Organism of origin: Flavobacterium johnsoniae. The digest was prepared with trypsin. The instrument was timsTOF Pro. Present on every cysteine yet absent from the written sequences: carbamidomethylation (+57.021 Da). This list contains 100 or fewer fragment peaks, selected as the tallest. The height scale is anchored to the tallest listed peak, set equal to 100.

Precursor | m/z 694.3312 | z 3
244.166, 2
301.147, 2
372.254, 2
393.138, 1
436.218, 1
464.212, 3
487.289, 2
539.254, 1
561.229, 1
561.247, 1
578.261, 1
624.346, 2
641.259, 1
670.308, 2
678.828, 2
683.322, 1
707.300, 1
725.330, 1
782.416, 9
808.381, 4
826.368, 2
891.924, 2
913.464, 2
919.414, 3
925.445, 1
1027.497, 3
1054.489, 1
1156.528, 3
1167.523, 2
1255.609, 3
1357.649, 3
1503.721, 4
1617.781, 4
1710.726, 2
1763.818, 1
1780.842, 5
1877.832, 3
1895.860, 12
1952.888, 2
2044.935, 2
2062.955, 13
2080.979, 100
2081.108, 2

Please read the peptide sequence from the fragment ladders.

The neutral mass is 2079.972 Da for the 3+ precursor at m/z 694.3312.

y series (read from the C-terminus; start 19.018, water plus a proton):
y2 244.166: +225.148 = maybe K + P; order not shown
y3 372.254: +128.088 = K
y4 487.289: +115.035 = D
y5 624.346: +137.057 = H
y7 782.416: +158.070 = maybe A + S, or G + T; order not shown
y8 913.464: +131.048 = M
y9 1027.497: +114.033 = N
y10 1156.528: +129.031 = E
y11 1255.609: +99.081 = V
y13 1503.721: +248.112 = maybe F + T; order not shown
y14 1617.781: +114.060 = N
y15 1780.842: +163.061 = Y
y16 1895.860: +115.018 = D
Gap between the last y ion and the whole peptide (MH+): 185.12 = maybe G + K; order not shown

For the b series, read from the N-terminus and start from a proton (1.007):
b(n) 301.147: +300.140 = maybe H + Y, or N + W; order not shown
b(n) 464.212: +163.065 = Y
b(n) 578.261: +114.049 = N
b(n) 725.330: +147.069 = F
b(n) 826.368: +101.038 = T
b(n) 925.445: +99.077 = V
b(n) 1054.489: +129.044 = E

Together the steps give [gap 185.12]DYNFTVENM[gap 158.070]HDK[gap 225.148], with each open stretch written as its mass.

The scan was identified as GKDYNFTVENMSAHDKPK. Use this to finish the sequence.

The gap of 185.12 is GK, calculated 185.116.
The gap of 158.070 is SA, calculated 158.069.
The gap of 225.148 is PK, calculated 225.148.
Peptide mass: 2079.968 Da (calculated).

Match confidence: 99%
Peaks accounted for: y2 at 244.17, b3 at 301.15, y3 at 372.25, int(DYN) at 393.14, a4 at 436.22, b4 at 464.21, y4 at 487.29, b5-17 at 561.23, b5 at 578.26, y5 at 624.35, y12-17^2 at 670.31, y12^2 at 678.83, b6 at 725.33, y7 at 782.42, b7 at 826.37, y8 at 913.46, b16^2 at 919.41, b8 at 925.45, y9 at 1027.50, b9 at 1054.49, y10 at 1156.53, y11 at 1255.61, y13 at 1503.72, y14 at 1617.78, y15-17 at 1763.82, y15 at 1780.84, y16-18 at 1877.83, y16 at 1895.86, precursor at 2080.98